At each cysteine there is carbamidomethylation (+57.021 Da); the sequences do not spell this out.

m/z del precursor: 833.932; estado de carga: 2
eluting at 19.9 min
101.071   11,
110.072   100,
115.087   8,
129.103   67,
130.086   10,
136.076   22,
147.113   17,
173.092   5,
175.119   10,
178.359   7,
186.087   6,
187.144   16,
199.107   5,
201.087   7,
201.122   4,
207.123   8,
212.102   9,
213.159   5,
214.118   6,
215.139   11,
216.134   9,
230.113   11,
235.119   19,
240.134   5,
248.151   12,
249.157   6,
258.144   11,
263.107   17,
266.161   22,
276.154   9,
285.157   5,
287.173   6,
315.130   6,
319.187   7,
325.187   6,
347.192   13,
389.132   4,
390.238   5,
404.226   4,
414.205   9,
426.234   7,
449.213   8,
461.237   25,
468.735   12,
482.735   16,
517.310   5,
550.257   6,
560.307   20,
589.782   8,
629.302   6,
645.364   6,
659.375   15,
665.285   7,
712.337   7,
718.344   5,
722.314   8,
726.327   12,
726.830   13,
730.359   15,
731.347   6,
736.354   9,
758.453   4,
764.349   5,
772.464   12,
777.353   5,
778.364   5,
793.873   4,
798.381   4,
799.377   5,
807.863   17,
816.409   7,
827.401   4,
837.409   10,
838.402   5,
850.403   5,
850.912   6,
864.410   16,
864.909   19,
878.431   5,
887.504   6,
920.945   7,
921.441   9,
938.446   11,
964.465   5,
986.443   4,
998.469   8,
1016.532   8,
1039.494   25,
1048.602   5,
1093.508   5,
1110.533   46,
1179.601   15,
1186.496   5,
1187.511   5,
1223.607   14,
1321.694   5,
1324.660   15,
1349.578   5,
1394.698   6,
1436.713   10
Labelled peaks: 175.119 [y_1+] | 736.354 [y_6+] | 938.446 [y_8+] | 1039.494 [y_9+] | 1110.533 [y_10+] | 1223.607 [y_11+] | 1324.660 [y_12+] | 215.139 [b_2+] | 1093.508 [y_10-NH3+] | 718.344 [y_13-NH3++] | 325.187 [b_3-H2O+] | 426.234 [b_4-H2O+] | 187.144 [a_2+] | 101.071 [imm(Q)] | 110.072 [imm(H)] | 136.076 [imm(Y)]
Suggested sequence: TLQTIATTTGGHYFR, 0.99
Modifications: none
Calculated monoisotopic mass: 1665.8475 Da
Explained intensity: 28%
Bonds covered: 8 of 14
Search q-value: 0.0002
Observed mass: 1665.849 Da
Order taken from the database: T1-L2, G10-F14
Probably mixed in: HKAEYTPHVDTGDYIIVVNAEK, 3+, precursor 833.76. Ions: 147.113 [y_1+] | 266.161 [b_2+] | 276.154 [y_2+] | 347.192 [y_3+] | 461.237 [y_4+] | 560.307 [y_5+] | 629.302 [b_5+] | 659.375 [y_6+] | 827.401 [b_7+] | 964.465 [b_8+] | 1048.602 [y_9+] | 1321.694 [y_12+]

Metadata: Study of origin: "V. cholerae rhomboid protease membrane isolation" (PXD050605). Taxon: Vibrio cholerae O1 biovar El Tor str. N16961. Sample conditions: strain: N16961; material: membrane fraction; fraction: gel band 10. Proteins were digested with trypsin. Instrument: Orbitrap Fusion Lumos.